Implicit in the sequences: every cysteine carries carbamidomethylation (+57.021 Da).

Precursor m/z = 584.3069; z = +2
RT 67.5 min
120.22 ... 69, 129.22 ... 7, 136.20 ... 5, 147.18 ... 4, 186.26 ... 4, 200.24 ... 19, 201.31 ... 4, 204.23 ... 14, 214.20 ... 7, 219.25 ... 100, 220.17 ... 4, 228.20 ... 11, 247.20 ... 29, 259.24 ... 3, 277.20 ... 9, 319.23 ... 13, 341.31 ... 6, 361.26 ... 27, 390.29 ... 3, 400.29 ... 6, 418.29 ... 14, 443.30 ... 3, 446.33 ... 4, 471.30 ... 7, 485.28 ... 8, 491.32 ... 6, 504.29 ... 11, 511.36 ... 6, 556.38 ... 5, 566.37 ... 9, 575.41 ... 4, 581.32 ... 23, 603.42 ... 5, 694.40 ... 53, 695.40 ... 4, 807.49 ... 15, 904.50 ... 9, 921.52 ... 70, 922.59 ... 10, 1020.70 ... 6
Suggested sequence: FVNILM[Dioxidation]VDGK (fairly high, 90%)
Modifications: dioxidation on M6; Formula: C52H86N12O16S; Calculated mass: 1166.6005 Da; Matched intensity: 68%; Backbone bonds with an ion: 9 of 9; Neutral mass: 1166.599 Da; Residues whose order the peaks leave open: none
Assignments:
120.22 ... 69 <?>, 129.22 ... 7 <y1-H2O>, 136.20 ... 5 <?>, 147.18 ... 4 <y1>, 186.26 ... 4 <y2-H2O>, 200.24 ... 19 <?>, 201.31 ... 4 <?>, 204.23 ... 14 <y2>, 214.20 ... 7 <?>, 219.25 ... 100 <a2>, 220.17 ... 4 <?>, 228.20 ... 11 <?>, 247.20 ... 29 <b2>, 259.24 ... 3 <?>, 277.20 ... 9 <?>, 319.23 ... 13 <y3>, 341.31 ... 6 <?>, 361.26 ... 27 <b3>, 390.29 ... 3 <?>, 400.29 ... 6 <y4-H2O>, 418.29 ... 14 <y4>, 443.30 ... 3 <?>, 446.33 ... 4 <a4>, 471.30 ... 7 <?>, 485.28 ... 8 <?>, 491.32 ... 6 <?>, 504.29 ... 11 <?>, 511.36 ... 6 <?>, 556.38 ... 5 <?>, 566.37 ... 9 <?>, 575.41 ... 4 <precursor-H2O++>, 581.32 ... 23 <y5>, 603.42 ... 5 <?>, 694.40 ... 53 <y6>, 695.40 ... 4 <y6 iso1>, 807.49 ... 15 <y7>, 904.50 ... 9 <y8-NH3>, 921.52 ... 70 <y8>, 922.59 ... 10 <y8 iso1>, 1020.70 ... 6 <y9>

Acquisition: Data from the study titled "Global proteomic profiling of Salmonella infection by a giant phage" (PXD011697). Recorded for this sample: organism: Salmonella enterica serovar Typhimurium; material: cells; medium: M9CA medium with glucose. Proteolysis was carried out with trypsin. These spectra were measured on Orbitrap Fusion Lumos. Fragments were measured at unit resolution, so match them within 0.5 m/z.